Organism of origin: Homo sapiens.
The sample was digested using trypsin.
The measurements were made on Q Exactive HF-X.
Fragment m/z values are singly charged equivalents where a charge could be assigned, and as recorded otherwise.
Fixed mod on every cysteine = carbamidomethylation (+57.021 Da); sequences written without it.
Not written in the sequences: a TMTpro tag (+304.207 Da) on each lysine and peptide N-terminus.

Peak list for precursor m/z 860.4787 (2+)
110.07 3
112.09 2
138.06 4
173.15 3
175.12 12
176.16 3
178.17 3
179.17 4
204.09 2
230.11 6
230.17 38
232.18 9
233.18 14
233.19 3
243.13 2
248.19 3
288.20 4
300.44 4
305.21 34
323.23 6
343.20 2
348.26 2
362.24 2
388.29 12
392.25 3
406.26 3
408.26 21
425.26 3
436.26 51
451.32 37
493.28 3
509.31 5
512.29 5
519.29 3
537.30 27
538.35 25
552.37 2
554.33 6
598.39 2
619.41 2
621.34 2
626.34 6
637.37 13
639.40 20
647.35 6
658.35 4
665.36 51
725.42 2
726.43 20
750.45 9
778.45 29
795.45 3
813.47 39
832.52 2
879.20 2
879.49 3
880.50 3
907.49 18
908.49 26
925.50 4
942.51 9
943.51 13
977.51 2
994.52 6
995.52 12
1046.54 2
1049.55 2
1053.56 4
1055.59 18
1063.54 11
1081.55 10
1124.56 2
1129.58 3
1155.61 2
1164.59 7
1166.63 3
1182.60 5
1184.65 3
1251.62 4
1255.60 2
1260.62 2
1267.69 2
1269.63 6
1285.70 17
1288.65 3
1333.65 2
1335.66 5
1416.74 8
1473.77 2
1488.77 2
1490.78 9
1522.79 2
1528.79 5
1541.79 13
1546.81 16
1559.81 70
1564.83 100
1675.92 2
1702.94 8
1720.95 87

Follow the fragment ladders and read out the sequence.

The precursor ion at m/z 860.4787 carries charge 2+, so its neutral mass is 1718.943 Da.

With water plus a proton (19.018) as the starting point, the y ladder from the C-terminus reads:
y1 451.32: +432.30 = K(+304.21)
y2 538.35: +87.03 = S
y3 639.40: +101.05 = T
y4 726.43: +87.03 = S
y5 813.47: +87.04 = S
y6 942.51: +129.04 = E
y7 1055.59: +113.08 = L/I
Step from the last y ion to MH+: 664.36 = an unresolved gap

b ladder, starting at 1.007 for a proton, read from the N-terminus:
b1 436.26: +435.25 = M with the terminal +304.21
b2 537.30: +101.04 = T
b3 665.36: +128.06 = Q
b4 778.45: +113.09 = L/I
b5 907.49: +129.04 = E
b6 994.52: +87.03 = S
b7 1081.55: +87.03 = S
b8 1182.60: +101.05 = T
b9 1269.63: +87.03 = S
Remainder from the last b ion to MH+ minus water: 432.31 = K(+304.21)

Peptide match MTQLESSTSK; calc. mass 1718.937 Da. Note that the steps do not separate L from I.

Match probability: 0.99
Peak annotations: 230.11 internal-TQ, 243.13 internal-LE, 305.21 tag ion, 343.20 internal-TQL, 408.26 a(1), 436.26 b(1), 451.32 y(1), 509.31 a(2), 519.29 b(2)-18, 537.30 b(2), 538.35 y(2), 637.37 a(3), 639.40 y(3), 647.35 b(3)-18, 665.36 b(3), 726.43 y(4), 750.45 a(4), 778.45 b(4), 795.45 y(5)-18, 813.47 y(5), 879.49 a(5), 880.50 a(5) isotope, 907.49 b(5), 942.51 y(6), 994.52 b(6), 1053.56 a(7), 1055.59 y(7), 1063.54 b(7)-18, 1081.55 b(7), 1164.59 b(8)-18, 1166.63 y(8)-17, 1182.60 b(8), 1251.62 b(9)-18, 1269.63 b(9)